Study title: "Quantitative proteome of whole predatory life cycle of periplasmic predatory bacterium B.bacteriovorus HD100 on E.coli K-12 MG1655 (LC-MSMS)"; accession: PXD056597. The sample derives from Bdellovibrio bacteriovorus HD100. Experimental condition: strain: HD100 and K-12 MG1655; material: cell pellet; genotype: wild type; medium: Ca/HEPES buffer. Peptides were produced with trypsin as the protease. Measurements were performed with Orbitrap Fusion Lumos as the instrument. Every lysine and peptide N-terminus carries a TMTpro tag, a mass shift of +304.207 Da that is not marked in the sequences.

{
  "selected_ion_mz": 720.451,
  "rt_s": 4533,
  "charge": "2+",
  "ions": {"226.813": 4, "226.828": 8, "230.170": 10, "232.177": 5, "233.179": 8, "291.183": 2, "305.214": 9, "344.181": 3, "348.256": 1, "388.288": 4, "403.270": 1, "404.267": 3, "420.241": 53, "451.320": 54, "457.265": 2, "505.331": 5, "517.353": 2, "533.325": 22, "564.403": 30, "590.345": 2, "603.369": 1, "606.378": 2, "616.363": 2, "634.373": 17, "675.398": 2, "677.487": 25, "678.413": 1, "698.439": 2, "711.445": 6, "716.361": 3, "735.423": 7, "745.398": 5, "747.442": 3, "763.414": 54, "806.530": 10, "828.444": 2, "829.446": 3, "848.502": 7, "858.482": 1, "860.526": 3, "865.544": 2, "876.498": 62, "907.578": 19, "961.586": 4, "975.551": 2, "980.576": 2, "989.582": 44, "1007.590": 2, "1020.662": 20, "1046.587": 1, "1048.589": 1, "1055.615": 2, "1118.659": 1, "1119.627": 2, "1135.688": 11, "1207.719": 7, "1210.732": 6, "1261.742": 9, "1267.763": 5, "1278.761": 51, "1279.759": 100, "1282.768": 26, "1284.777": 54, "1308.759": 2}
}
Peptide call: DITELIK, probability 99%
Formula: C53[13C]14H116N10[15N]4O19 | Cleavages seen: 6 of 6 | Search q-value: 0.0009 | From protein: Putative methyl accepting chemotaxis protein (Bd1340, Q6MNB9)
Ion assignments:
y1: 451.32
y2: 564.40
y3: 677.49
y4: 806.53
y5: 907.58
y6: 1020.66
b1: 420.24
b2: 533.33
b3: 634.37
b4: 763.41
b5: 876.50
b6: 989.58
b3-H2O: 616.36
b4-H2O: 745.40
b5-H2O: 858.48
a2: 505.33
a3: 606.38
a4: 735.42
a5: 848.50
a6: 961.59
parent-H2O++: 711.45
ITE internal: 344.18
ITEL internal: 457.27
cleaved tag: 305.21